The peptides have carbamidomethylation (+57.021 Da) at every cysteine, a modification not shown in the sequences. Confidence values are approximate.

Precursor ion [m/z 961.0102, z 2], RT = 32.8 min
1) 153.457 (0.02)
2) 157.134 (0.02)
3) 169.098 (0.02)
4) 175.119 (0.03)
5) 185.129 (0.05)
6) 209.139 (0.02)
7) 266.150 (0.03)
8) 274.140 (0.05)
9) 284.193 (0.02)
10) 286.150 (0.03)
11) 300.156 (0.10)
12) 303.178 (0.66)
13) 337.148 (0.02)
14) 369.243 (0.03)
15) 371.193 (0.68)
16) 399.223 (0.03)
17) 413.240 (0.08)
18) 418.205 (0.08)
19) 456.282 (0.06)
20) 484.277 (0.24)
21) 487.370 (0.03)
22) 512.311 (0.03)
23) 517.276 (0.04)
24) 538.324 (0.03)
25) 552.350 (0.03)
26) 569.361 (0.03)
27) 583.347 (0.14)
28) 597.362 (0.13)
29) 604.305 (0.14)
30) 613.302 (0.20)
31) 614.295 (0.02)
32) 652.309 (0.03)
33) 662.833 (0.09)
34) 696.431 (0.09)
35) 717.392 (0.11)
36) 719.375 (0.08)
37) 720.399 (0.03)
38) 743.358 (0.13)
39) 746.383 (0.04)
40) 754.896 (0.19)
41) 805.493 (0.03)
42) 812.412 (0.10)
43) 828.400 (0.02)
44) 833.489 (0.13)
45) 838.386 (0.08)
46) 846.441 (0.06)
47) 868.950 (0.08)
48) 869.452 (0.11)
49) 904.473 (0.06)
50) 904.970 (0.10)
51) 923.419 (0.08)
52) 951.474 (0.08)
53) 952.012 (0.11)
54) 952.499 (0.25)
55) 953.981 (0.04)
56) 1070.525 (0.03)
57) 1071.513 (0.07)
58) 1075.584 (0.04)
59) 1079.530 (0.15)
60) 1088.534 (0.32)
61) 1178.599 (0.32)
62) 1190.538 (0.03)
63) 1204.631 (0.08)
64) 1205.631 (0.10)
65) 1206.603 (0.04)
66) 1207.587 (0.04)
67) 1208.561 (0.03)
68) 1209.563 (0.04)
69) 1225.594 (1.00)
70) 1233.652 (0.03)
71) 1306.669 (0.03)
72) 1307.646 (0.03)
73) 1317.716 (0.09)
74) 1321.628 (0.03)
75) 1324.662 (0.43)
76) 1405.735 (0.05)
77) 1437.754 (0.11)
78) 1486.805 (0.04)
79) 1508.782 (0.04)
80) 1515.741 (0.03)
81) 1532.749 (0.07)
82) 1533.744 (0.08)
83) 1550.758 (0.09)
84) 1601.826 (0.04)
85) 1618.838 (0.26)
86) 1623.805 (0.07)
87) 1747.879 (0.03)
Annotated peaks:
y10: 1225.594
int. ALDA: 371.193
y2: 303.178
y11: 1324.662
y9: 1088.534
b15: 1618.838
prec-NH3^2: 952.499
b5: 484.277
y10^2: 613.302
y13^2: 754.896
y5: 604.305
b8: 833.489
b6: 597.362
y12: 1437.754
prec-H2O^2: 952.012
y15^2 isotope: 869.452
y6: 717.392
y14^2: 812.412
b11 isotope: 1205.631
int. ALD: 300.156
y16^2 isotope: 904.970
b12: 1317.716
y11^2: 662.833
b7: 696.431
y15^2: 868.950
y3: 418.205
b4: 413.240
b11: 1204.631
y12^2: 719.375
y14: 1623.805
y9-NH3: 1071.513
a5: 456.282
y16^2: 904.473
b2: 185.129
y10-H2O: 1207.587
b15-NH3: 1601.826
y13: 1508.782
b14-NH3: 1486.805
b10: 1075.584
y4: 517.276
y13-NH3^2: 746.383
y10-NH3 isotope: 1209.563
y9-H2O: 1070.525
y10-NH3: 1208.561
int. DALV: 399.223
y2-NH3: 286.150
y1: 175.119
y11-NH3: 1307.646
a8: 805.493
a2: 157.134
ID: IALDALVHQNELSVDQR (0.99)
PTMs: none | Molecular formula: C82H137N25O28 | Theoretical neutral mass: 1920.0065 Da | Backbone bonds with an ion: 15 of 16 | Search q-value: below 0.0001 | Protein match: NAD-specific glutamate dehydrogenase (gdhB, A0A0D8FYP6) | Location: 1153-1169 | Residues whose order the peaks leave open: Q9-N10

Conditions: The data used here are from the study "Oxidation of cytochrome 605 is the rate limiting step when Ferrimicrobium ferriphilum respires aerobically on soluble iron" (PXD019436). Derived from Ferrimicrobium acidiphilum DSM 19497. Conditions of this sample: strain: DSM 19497; material: cells. Proteins were digested with trypsin. The peptide ions were fragmented by HCD; the mass spectrometer was Orbitrap Fusion.